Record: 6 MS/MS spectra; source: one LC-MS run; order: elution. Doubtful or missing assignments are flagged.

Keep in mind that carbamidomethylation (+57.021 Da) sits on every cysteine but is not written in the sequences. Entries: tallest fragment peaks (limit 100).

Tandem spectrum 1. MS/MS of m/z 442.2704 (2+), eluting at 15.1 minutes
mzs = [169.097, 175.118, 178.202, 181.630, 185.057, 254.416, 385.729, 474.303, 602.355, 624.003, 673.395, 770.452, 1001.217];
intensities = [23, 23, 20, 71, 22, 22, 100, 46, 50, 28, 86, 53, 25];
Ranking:
* IPAQTVVR (90%)
* LPASNILR (5%)
Modified residues: none; Explained intensity: 67%; Protein: Class E vacuolar protein-sorting machinery protein HSE1 (HSE1, P38753)
Assigned peaks (first sequence): 175.118 [y_1]; 474.303 [y_4]; 602.355 [y_5]; 673.395 [y_6]; 770.452 [y_7]; 385.729 [y_7^2]; 169.097 [internal PA]

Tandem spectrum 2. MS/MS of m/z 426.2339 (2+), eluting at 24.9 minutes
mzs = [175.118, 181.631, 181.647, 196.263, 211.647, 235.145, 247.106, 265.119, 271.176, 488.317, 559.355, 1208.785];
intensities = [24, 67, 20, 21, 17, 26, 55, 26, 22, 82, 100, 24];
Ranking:
* EYASLIR (85%)
Modified residues: none; Explained intensity: 52%; Protein: mRNA-capping enzyme subunit beta (CET1, O13297)
Assigned peaks: 175.118 [y_1]; 488.317 [y_4]; 559.355 [y_5]; 271.176 [y_2-17]; 265.119 [a_2]

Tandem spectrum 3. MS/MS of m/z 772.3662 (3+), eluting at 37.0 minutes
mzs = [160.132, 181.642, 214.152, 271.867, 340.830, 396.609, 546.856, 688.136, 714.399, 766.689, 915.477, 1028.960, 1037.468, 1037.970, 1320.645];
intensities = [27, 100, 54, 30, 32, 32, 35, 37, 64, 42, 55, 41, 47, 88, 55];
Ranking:
* QISNSNDHVNGSFSNPLDIEK (60%)
Assigned peaks: 714.399 [y_6]; 915.477 [y_8]; 1320.645 [y_12]; 1037.468 [y_19^2]; 1028.960 [y_19-17^2]; 214.152 [a_2]; 766.689 [precursor-17^3]; 1037.970 [y_19^2 isotope]

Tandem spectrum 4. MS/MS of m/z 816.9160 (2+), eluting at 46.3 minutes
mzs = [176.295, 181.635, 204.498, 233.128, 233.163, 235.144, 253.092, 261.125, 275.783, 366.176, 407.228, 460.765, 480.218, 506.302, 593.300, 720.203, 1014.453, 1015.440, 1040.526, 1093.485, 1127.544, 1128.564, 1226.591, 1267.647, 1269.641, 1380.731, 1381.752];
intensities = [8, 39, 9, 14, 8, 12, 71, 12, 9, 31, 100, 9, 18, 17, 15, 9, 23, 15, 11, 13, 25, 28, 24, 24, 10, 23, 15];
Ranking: none found

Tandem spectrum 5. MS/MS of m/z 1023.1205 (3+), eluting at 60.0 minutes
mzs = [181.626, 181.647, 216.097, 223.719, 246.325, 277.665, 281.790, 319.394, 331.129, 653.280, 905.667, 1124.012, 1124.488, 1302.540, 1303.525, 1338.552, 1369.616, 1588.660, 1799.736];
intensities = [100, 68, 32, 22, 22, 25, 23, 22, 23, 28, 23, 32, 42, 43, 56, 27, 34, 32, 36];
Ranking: no reliable match

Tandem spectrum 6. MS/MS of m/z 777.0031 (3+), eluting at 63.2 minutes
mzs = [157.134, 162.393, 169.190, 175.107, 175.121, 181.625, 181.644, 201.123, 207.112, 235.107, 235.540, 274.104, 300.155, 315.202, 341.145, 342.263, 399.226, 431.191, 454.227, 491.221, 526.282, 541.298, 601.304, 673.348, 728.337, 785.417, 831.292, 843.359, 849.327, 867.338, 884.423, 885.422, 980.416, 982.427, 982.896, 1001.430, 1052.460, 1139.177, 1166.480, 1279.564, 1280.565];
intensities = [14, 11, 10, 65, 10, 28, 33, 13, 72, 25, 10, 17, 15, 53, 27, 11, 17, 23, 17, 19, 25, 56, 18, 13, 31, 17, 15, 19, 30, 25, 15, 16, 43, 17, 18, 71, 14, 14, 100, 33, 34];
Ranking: no reliable match

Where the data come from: The sample derives from Saccharomyces cerevisiae. Vacuole isolation from stationary-phase cells; digestion with the Preomics iST kit; label-free DDA on an Orbitrap Eclipse with FAIMS (-45/-65 V); Proteome Discoverer search against UniProt yeast, 1% FDR. The sample: strain: BY4741; material: isolated vacuoles; genotype: wild type; time: stationary phase. Proteolytic enzyme: trypsin. Instrument: Orbitrap Eclipse (fragmentation by HCD).